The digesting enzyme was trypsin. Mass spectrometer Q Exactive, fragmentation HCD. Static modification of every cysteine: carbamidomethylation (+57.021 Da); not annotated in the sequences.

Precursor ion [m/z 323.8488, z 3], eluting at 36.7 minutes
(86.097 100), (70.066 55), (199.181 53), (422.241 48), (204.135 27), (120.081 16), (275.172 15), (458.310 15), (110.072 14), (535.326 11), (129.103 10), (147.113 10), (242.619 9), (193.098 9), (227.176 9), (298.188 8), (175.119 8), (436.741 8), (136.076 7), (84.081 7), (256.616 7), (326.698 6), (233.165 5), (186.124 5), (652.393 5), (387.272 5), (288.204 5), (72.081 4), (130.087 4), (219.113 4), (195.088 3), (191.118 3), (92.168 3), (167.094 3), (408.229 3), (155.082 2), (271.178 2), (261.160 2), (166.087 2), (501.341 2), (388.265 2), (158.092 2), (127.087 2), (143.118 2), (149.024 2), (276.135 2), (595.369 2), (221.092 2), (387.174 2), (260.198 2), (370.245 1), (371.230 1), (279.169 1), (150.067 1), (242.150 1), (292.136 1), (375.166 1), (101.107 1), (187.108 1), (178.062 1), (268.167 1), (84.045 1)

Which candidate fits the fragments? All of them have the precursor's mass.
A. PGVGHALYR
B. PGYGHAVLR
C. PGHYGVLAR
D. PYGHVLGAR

(B)

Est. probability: 0.99
Annotated peaks:
| m/z | ion |
|---|---|
| 70.07 | imm(P) |
| 72.08 | imm(V) |
| 86.10 | imm(L/I) |
| 110.07 | imm(H) |
| 127.09 | a2 |
| 136.08 | imm(Y) |
| 155.08 | b2 |
| 158.09 | y1-NH3 |
| 167.09 | int. GH-CO |
| 175.12 | y1 |
| 193.10 | int. GY-CO |
| 195.09 | int. GH |
| 221.09 | int. GY |
| 256.62 | b5++ |
| 271.18 | y2-NH3 |
| 288.20 | y2 |
| 292.14 | b6++ |
| 298.19 | y5++ |
| 326.70 | y6++ |
| 370.25 | y3-NH3 |
| 375.17 | b4 |
| 387.27 | y3 |
| 408.23 | y7++ |
| 436.74 | y8++ |
| 458.31 | y4 |
| 595.37 | y5 |
| 652.39 | y6 |